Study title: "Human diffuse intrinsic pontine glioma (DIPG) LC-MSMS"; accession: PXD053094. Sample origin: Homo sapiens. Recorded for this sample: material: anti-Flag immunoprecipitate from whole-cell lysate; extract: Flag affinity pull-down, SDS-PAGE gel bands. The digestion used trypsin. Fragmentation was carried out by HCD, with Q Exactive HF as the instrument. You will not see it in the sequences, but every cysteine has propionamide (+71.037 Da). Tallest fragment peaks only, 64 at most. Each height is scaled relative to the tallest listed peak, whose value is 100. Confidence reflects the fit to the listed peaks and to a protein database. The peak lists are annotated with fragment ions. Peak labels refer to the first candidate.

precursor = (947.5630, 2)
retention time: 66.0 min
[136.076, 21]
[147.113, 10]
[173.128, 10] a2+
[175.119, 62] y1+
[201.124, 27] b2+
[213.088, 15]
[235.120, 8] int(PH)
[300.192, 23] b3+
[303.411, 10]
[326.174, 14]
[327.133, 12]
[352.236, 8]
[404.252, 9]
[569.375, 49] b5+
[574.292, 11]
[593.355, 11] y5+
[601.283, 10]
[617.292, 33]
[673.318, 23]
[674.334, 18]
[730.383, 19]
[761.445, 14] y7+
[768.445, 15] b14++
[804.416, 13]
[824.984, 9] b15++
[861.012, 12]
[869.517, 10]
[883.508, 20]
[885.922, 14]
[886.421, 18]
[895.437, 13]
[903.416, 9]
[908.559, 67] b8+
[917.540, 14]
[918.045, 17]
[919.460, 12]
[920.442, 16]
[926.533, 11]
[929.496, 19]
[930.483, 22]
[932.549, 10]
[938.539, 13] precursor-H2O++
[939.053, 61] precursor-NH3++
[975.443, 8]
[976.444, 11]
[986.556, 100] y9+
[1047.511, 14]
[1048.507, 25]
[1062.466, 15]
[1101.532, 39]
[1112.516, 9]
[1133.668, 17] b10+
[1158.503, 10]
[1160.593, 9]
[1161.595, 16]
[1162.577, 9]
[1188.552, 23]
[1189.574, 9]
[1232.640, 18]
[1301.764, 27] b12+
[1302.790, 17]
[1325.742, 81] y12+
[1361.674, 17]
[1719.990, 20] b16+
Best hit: SIVIRPLEPQPAPHLAR (prob. 0.99)
PTMs: none | Theoretical neutral mass: 1893.0949 Da | Error: +8.8 ppm | Intensity explained: 47% | Backbone bonds with an ion: 9 of 16 | From protein: 116 kDa U5 small nuclear ribonucleoprotein component (EFTUD2, Q15029) | Position in protein: 915-931 | Order taken from the database: S1-I2, I4-R5, P6-E8, P9-Q10, P11-A12, P13-H14